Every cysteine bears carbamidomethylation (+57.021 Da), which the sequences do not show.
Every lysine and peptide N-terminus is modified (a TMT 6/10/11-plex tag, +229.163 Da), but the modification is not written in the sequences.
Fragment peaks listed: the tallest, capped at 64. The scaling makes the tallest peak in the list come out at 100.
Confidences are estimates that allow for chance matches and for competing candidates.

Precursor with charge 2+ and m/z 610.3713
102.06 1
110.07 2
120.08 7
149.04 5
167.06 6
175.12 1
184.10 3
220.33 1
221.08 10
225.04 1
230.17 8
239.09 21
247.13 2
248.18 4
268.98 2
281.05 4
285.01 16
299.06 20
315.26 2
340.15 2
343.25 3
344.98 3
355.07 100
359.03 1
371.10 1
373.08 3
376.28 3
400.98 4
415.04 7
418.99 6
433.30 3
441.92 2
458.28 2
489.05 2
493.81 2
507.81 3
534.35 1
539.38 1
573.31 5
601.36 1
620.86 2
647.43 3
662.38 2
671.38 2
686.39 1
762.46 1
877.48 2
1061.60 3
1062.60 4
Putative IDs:
1) LN[Deamidated]DLTGK (confidence 0.90)
Molecular formula: C48[13C]8H96N10[15N]2O17
Calculated monoisotopic mass: 1218.7225 Da
Mass error: +4.5 ppm
Intensity explained: 12%
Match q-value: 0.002
Observed mass: 1218.728 Da
Explained peaks: 376.28 -> y1, 433.30 -> y2, 534.35 -> y3, 647.43 -> y4, 762.46 -> y5, 877.48 -> y6, 343.25 -> b1, 458.28 -> b2, 573.31 -> b3, 686.39 -> b4, 315.26 -> a1, 601.36 -> parent-H2O^2, 230.17 -> tag ion

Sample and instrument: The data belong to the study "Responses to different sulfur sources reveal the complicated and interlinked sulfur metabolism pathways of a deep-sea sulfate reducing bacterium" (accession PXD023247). The sample under study is from Oceanidesulfovibrio marinus. Sample details: run type: fraction series; strain: CS1; material: cells. Protease: trypsin. Recorded with HCD fragmentation (instrument: Q Exactive Plus).